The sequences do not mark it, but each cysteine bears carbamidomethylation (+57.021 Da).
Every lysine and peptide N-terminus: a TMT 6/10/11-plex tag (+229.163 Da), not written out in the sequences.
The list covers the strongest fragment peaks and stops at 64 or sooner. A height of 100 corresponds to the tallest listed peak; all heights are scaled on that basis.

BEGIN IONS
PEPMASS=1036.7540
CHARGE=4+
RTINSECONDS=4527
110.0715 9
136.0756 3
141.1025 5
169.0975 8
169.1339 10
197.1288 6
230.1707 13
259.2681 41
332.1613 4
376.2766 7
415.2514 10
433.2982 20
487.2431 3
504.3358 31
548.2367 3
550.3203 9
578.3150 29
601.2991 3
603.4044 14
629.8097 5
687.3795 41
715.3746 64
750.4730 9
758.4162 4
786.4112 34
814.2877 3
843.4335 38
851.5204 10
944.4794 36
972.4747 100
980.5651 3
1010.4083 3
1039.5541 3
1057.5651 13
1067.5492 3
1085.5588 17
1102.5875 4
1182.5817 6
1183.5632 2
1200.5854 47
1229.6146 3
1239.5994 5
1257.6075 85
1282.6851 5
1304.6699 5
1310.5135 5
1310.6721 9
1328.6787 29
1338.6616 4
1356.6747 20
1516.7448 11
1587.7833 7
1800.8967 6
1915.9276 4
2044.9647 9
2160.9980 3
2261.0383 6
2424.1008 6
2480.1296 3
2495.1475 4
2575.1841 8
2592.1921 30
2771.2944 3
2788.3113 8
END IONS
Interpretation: GQYHAGEIDGVPVPAYTDEDNVAPDSNTETFVAGK + a sodium ion in place of a proton (+21.982 Da) (site open), high
Source protein: Glucose-6-phosphate 1-dehydrogenase (zwf, P54547)
Location: 288-322
Taxon: Bacillus subtilis
Neutral mass: 4142.987 Da
Assigned peaks: 110.0715 H immonium, 136.0756 Y immonium, 141.1025 internal PA-28, 169.0975 internal PA, 169.1339 internal VP-28, 197.1288 internal VP, 230.1707 whole tag, 332.1613 internal PAY, 376.2766 y1, 415.2514 b2, 433.2982 y2, 504.3358 y3, 548.2367 internal PAYTD, 550.3203 a3, 578.3150 b3, 603.4044 y4, 687.3795 a4, 715.3746 b4, 750.4730 y5, 758.4162 a5, 786.4112 b5, 843.4335 b6, 851.5204 y6, 944.4794 a7, 972.4747 b7, 980.5651 y7, 1057.5651 a8, 1067.5492 b8-18, 1085.5588 b8, 1182.5817 b9-18, 1183.5632 b9-17, 1200.5854 b9, 1229.6146 a10, 1239.5994 b10-18, 1257.6075 b10, 1282.6851 y10, 1328.6787 a11, 1338.6616 b11-18, 1356.6747 b11, 1516.7448 y12, 1587.7833 y13, 1800.8967 y15, 1915.9276 y16, 2044.9647 y17, 2261.0383 y19, 2424.1008 y20, 2495.1475 y21, 2575.1841 y22-17, 2592.1921 y22, 2771.2944 y24-17, 2788.3113 y24

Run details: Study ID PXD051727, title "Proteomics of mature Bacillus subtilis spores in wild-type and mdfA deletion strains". Taxon: Bacillus subtilis PY79. The sample: strain: PY79; material: mature spores; extract: high pH reversed-phase peptide fraction; fraction: 2. Proteolytic enzyme: trypsin. The spectra were recorded on Orbitrap Fusion.